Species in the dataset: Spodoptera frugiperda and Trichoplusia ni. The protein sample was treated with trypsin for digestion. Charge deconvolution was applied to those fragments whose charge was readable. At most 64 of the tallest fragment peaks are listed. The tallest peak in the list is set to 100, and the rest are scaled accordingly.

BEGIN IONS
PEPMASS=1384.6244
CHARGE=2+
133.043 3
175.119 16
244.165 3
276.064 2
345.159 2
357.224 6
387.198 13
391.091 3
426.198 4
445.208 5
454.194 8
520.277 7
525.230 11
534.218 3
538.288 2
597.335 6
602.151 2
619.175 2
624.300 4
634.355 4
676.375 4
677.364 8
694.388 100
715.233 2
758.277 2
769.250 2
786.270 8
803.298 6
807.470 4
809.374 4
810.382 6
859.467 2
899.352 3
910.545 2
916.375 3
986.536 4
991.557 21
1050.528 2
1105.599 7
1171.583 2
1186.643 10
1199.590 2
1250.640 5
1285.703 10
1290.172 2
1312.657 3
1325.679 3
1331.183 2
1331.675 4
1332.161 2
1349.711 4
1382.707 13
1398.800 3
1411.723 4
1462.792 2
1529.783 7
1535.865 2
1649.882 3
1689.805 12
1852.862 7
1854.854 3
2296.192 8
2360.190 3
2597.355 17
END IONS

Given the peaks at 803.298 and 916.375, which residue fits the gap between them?
Gap 113.077: leucine or isoleucine (L/I), residue mass 113.084.

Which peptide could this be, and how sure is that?
IAC(cam)DDNNIYC(cam)FGGYNPSLPPLPDR
P(correct): 99%

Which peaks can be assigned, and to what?
  133.04 C(cam) immonium
  175.12 y1
  276.06 internal C(cam)D
  345.16 b3
  387.20 y3
  391.09 internal C(cam)DD
  520.28 internal PPLPD
  597.34 y5
  676.38 y6-H2O
  677.36 y6-NH3
  694.39 y6
  786.27 b7-NH3
  803.30 b7
  807.47 y7
  899.35 b8-NH3
  916.38 b8
  991.56 y9
  1105.60 y10
  1250.64 y11-H2O
  1325.68 y12
  1382.71 y13
  1529.78 y14
  1689.81 y15
  1852.86 y16

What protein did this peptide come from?
Kelch domain-containing protein 10 homolog (LOC118267160, A0A9R0D1K7, Spodoptera frugiperda), residues 34 to 57; number of other genes with the same peptide: 1.

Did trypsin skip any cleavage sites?
There are none.

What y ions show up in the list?
y1, y3, y5, y6, y7, y9, y10, y12, y13, y14, y15 and y16.